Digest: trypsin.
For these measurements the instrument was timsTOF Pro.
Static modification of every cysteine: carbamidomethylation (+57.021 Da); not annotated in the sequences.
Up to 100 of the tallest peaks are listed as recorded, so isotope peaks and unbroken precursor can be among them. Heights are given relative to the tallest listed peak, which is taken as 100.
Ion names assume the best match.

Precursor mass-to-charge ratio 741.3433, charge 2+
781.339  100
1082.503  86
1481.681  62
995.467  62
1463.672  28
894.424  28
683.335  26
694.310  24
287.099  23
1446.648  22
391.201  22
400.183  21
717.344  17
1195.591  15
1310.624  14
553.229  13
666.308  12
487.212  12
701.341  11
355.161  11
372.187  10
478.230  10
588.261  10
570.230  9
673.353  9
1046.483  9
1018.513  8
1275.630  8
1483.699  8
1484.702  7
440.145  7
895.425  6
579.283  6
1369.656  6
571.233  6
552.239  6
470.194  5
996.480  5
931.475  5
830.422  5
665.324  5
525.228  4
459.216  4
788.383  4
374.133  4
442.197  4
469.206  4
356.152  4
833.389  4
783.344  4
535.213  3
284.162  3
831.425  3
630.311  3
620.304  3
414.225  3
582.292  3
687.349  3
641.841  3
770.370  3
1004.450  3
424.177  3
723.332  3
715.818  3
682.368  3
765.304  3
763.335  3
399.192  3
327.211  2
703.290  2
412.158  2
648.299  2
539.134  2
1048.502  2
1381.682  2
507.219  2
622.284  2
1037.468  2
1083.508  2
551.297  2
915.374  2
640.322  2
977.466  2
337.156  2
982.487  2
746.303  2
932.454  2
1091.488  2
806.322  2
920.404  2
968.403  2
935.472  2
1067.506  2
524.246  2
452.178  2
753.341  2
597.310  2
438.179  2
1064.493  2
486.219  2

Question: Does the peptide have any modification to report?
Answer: Yes, modified as follows: oxidation on M13.

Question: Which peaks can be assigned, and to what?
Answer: 391.20 = y3 +PM[Oxidation]K, 478.23 = y4 +S, 579.28 = y5 +T, 694.31 = y6 +D, 781.34 = y7 +S, 894.42 = y8 +I, 995.47 = y9 +T, 1082.50 = y10 +S, 1195.59 = y11 +L, 1310.62 = y12 +D, 287.10 = b3 +GND, 400.18 = b4 +L, 487.21 = b5 +S, 588.26 = b6 +T, 701.34 = b7 +I, 788.38 = b8 +S, 1004.45 = b10 +DT, 1091.49 = b11 +S, 630.31 = y6-CH4SO, 717.34 = y7-CH4SO, 763.34 = y7-H2O, 830.42 = y8-CH4SO, 931.48 = y9-CH4SO, 977.47 = y9-H2O, 1064.49 = y10-H2O, 469.21 = b5-H2O, 470.19 = b5-NH3, 683.34 = b7-H2O, 770.37 = b8-H2O, 372.19 = a4, 673.35 = a7, 1481.68 = p, 831.43 = y8-CH4SO M+1, 895.43 = y8 M+1, 1083.51 = y10 M+1

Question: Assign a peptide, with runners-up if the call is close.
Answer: GNDLSTISDTSPM[Oxidation]K
Certainty: almost certain, 99%

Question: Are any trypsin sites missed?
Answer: Zero missed sites.